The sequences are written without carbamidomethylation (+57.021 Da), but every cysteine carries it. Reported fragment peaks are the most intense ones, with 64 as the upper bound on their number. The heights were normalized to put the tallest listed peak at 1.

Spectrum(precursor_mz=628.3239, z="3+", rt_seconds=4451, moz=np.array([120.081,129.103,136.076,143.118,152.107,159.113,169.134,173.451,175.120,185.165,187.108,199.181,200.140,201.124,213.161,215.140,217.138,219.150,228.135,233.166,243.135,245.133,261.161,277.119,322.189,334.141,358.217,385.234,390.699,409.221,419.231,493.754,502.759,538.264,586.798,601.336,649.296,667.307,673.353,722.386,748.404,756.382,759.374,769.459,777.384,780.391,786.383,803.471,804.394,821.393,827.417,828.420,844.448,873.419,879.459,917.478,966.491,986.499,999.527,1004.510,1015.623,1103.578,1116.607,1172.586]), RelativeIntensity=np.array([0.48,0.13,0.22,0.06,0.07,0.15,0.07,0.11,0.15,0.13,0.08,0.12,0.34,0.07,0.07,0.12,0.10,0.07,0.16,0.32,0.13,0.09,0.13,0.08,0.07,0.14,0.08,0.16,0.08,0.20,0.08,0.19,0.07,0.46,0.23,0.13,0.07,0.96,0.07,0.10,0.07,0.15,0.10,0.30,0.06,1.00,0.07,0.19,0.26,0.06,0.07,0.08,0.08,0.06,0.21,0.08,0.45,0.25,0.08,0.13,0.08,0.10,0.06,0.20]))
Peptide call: NIDKTTMISVLEESFR (prob. 99%)
Mods: none; Theoretical neutral mass: 1881.9506 Da; Precursor error: -0.4 ppm; Explained intensity: 65%; Bonds covered: 11 of 15; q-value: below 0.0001; Measured neutral mass: 1881.950 Da; Residues the ladder does not order: N1-I2, D3-T6
Peak identities:
780.391 y6
667.307 y5
120.081 imm(F)
538.264 y4
966.491 y8
200.140 a2
804.394 b7
986.499 b9-H2O
879.459 y7
409.221 y3
493.754 b9-H2O 2+
228.135 b2
159.113 SV-CO internal
175.120 y1
334.141 TTM internal
1004.510 b9
243.135 LE internal
185.165 VL-CO internal
215.140 LE-CO internal
217.138 MI-CO internal
1103.578 b10
245.133 MI internal
917.478 b8
187.108 SV internal
828.420 y14 2+
390.699 y6 2+
201.124 IS internal
322.189 y2
786.383 b7-H2O
673.353 b6
649.296 y5-H2O
213.161 VL internal
502.759 b9 2+

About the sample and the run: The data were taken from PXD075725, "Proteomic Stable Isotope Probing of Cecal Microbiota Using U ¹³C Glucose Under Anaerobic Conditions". Conditions of this sample: organism: mouse cecal microbiota; treatment: 100% U-13C glucose labelling; medium: deoxygenated M9 medium with 0.3 g/L sodium thioglycolate; setting: anaerobic incubation. Digestion of the proteins employed trypsin. The fragmentation method was HCD, and the measurements were made on Orbitrap Fusion Lumos.